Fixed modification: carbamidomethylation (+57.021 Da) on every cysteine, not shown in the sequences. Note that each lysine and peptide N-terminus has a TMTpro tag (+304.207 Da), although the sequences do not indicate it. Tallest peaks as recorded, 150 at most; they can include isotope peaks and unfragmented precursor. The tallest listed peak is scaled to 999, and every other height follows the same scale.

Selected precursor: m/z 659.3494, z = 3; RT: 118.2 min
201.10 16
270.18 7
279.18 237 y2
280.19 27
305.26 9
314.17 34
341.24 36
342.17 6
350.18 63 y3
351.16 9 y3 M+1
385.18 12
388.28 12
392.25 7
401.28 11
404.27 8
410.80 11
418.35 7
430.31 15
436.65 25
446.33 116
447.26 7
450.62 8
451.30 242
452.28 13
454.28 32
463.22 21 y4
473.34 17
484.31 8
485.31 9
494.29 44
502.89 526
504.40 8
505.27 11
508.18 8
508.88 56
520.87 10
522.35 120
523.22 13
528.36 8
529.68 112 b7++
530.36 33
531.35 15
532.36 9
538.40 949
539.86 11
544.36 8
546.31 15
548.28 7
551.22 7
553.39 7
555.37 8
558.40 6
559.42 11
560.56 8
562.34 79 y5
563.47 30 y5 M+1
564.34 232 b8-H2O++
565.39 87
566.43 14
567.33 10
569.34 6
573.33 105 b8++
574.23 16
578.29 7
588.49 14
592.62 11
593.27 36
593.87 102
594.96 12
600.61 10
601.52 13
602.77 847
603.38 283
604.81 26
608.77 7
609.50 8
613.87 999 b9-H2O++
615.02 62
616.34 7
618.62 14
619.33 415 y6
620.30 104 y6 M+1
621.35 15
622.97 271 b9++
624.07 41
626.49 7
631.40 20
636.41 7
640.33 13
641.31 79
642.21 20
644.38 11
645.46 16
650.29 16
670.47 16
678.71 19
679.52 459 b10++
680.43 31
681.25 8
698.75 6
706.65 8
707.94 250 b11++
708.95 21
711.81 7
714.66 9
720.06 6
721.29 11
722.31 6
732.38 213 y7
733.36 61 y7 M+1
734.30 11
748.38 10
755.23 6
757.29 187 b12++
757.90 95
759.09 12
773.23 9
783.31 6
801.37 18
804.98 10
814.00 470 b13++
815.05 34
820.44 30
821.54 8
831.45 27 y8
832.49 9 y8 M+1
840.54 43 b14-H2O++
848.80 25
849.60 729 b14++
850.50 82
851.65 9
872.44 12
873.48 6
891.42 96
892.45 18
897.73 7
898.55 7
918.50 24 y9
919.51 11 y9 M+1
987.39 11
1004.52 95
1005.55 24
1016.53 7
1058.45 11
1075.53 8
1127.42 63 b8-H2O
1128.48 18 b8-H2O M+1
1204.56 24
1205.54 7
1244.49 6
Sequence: FDSFADASVLGVLAPY
Confidence: strong, 90%
Cleavages seen: 8 of 15
From protein: Retinol-binding protein 3 (RBP3, P10745)
Protein positions: 444-459
Organism: Homo sapiens
Neutral mass: 1975.026 Da
Specificity: one end was not made by the enzyme

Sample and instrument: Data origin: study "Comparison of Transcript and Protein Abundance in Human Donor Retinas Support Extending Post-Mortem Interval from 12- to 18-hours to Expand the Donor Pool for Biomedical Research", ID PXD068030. The origin of the sample is Homo sapiens. Sample details: material: retina (macular punch inferior to fovea); mixed in multiplex: post-mortem interval 12 h and 18 h, 7 donors; fraction: high pH fraction 30% acetonitrile. Proteins were cut into peptides with trypsin. The measurements used Orbitrap Eclipse as the mass spectrometer and CID for fragmentation. Low-resolution MS/MS; allow 0.5 m/z on fragment masses.